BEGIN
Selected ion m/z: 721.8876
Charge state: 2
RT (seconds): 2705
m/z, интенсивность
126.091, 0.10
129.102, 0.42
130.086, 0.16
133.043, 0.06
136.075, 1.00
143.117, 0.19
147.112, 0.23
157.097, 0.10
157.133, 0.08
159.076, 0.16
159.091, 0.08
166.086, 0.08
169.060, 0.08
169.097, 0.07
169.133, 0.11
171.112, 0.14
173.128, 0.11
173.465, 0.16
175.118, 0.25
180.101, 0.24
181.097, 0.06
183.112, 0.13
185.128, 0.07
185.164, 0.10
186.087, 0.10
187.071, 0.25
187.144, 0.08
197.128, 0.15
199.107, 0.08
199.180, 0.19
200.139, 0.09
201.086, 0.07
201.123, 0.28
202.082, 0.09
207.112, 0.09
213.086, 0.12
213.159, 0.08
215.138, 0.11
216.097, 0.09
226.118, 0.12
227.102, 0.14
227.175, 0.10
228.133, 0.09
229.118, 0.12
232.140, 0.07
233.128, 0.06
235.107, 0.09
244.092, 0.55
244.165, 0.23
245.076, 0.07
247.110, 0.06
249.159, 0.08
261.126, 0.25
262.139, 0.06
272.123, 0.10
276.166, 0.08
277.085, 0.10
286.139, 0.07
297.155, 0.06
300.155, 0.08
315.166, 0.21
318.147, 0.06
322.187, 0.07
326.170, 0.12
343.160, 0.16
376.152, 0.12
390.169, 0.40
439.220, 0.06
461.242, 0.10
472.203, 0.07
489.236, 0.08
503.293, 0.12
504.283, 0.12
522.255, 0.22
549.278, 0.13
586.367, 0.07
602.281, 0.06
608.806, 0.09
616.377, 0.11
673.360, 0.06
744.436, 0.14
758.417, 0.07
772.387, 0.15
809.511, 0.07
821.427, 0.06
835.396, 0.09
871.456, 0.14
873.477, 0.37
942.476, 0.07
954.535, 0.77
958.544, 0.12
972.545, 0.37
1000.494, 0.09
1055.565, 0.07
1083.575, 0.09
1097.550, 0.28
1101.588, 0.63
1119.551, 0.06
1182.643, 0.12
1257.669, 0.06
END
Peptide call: IM(+15.99)EVPVGDQLIGR, good, 90%
Chemical formula: C62H107N17O20S
Calculated monoisotopic mass: 1441.7599 Da
Precursor mass error: +0.5 ppm
Bond coverage: 7 of 12
Observed mass: 1441.761 Da
Peaks accounted for:
- y1+, 175.118
- b2-CH4SO+, 197.128
- y2+, 232.140
- a2+, 233.128
- b2+, 261.126
- b3-CH4SO+, 326.170
- b3+, 390.169
- a4+, 461.242
- b4+, 489.236
- y5+, 586.367
- y7+, 758.417
- y9+, 954.535
- y11+, 1182.643

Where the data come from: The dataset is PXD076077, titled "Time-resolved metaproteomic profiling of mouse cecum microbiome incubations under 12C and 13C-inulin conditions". The digestion used trypsin. Spectra from Orbitrap Fusion, fragmentation method HCD.